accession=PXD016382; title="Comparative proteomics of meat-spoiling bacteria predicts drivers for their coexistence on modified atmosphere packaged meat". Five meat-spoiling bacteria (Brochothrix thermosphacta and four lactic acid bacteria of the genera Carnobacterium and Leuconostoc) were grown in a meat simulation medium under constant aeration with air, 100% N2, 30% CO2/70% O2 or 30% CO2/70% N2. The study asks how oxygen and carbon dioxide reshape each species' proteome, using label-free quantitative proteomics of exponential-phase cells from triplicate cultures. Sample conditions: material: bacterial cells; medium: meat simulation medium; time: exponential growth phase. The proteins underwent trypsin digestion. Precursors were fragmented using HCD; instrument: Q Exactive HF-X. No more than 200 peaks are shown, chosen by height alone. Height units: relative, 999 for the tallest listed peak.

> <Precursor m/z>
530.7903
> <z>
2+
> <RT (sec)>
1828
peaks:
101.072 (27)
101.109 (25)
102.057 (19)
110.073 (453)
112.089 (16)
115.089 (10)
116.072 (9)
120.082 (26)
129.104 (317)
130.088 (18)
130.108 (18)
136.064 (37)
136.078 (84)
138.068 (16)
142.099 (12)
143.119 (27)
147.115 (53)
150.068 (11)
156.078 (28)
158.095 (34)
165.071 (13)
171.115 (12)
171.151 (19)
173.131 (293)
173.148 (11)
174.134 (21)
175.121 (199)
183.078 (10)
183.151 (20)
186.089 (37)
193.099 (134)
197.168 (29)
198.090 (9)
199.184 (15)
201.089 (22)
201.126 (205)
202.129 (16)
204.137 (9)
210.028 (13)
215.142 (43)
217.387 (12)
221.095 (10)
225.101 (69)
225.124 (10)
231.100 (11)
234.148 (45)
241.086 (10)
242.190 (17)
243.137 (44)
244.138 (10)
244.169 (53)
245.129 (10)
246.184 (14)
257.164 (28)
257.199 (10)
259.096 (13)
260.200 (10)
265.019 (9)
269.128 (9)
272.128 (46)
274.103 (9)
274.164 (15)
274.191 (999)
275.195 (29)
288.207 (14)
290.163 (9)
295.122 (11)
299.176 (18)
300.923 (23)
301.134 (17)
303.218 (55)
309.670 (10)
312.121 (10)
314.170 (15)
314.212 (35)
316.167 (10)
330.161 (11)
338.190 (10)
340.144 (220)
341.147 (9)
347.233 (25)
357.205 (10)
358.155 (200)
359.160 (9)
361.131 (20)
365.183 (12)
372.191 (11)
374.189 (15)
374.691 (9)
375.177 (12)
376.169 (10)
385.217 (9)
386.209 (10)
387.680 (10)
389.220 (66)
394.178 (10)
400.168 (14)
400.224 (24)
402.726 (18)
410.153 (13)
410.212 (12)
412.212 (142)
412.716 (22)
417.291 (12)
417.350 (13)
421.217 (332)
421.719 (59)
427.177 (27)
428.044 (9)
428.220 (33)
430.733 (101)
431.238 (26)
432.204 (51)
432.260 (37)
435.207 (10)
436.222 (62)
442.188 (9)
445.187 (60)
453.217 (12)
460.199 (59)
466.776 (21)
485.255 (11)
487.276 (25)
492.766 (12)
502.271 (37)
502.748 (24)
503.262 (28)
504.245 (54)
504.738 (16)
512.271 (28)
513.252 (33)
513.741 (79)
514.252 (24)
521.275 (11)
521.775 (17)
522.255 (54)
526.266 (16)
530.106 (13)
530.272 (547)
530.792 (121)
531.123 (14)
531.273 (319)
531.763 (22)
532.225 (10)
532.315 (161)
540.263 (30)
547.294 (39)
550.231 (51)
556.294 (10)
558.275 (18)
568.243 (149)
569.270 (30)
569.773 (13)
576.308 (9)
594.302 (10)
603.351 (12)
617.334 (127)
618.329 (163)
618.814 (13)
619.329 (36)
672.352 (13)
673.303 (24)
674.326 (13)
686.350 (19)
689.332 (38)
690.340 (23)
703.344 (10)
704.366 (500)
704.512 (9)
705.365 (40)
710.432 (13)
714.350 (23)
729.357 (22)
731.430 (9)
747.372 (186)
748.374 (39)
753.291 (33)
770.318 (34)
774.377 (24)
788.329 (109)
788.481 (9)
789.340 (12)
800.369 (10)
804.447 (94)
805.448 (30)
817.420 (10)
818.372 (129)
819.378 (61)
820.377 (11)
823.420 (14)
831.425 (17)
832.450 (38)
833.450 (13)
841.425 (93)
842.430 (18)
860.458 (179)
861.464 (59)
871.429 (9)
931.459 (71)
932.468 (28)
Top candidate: SLLEADEKR (very high, 99%)
Modified residues: none | Chemical formula: C44H77N13O17 | Theoretical neutral mass: 1059.5560 Da | Error: +9.4 ppm | Explained intensity: 19% | Organism: Leuconostoc gasicomitatum | Neutral mass: 1059.566 Da
What each peak is:
175.12 y1
303.22 y2
432.26 y3
547.29 y4
618.33 y5
309.67 y5^2
747.37 y6
374.19 y6^2
860.46 y7
430.73 y7^2
487.28 y8^2
201.13 b2
314.21 b3
158.10 y1-17
729.36 y6-18
365.18 y6-18^2
173.13 a2
530.79 prec^2
101.11 imm K
102.06 imm E
112.09 imm R-17
174.13 a2+i
202.13 b2+i
374.69 y6^2+i
431.24 y7^2+i
619.33 y5+i
748.37 y6+i
861.46 y7+i
Probably mixed in: GYHSLDDVR (2+, m/z 531.26): b2 221.10, y2 274.19, b3 358.16, y3 389.22, b4 445.19, y4 504.25, b5 558.28, y5 617.33, b6 673.30, y6 704.37, b7 788.33, y7 841.43